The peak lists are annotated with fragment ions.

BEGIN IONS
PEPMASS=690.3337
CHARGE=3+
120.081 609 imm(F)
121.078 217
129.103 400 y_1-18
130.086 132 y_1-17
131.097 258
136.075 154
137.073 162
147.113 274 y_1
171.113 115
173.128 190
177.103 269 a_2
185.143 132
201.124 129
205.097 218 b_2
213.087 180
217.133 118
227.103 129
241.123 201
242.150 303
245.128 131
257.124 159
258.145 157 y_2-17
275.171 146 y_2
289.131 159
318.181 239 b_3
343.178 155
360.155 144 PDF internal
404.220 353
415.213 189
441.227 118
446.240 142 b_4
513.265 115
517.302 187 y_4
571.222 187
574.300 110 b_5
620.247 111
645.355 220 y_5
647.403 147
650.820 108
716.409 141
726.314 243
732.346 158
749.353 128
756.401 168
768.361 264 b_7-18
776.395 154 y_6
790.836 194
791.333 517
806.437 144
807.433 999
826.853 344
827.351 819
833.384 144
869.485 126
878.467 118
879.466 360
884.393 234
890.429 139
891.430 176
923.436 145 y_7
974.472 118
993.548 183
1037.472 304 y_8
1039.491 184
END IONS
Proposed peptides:
#1 GFLQQPDFVNM[Oxidation]MQEIQK, probability 0.95
Elemental formula: C91H141N23O28S2; Theoretical neutral mass: 2067.9758 Da; Mass error: +1.7 ppm; Matched intensity: 29%; Bonds covered: 11 of 16; Protein: Hsp70-Hsp90 organizing protein 1 (HOP1, Q9LNB6); Protein positions: 148-164; Organism: Arabidopsis thaliana; Precursor neutral mass: 2067.979 Da

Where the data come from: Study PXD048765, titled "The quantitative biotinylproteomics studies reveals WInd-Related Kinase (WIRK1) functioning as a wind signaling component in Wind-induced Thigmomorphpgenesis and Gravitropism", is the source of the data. Sample organism: Arabidopsis thaliana. The instrument was Orbitrap Fusion Lumos.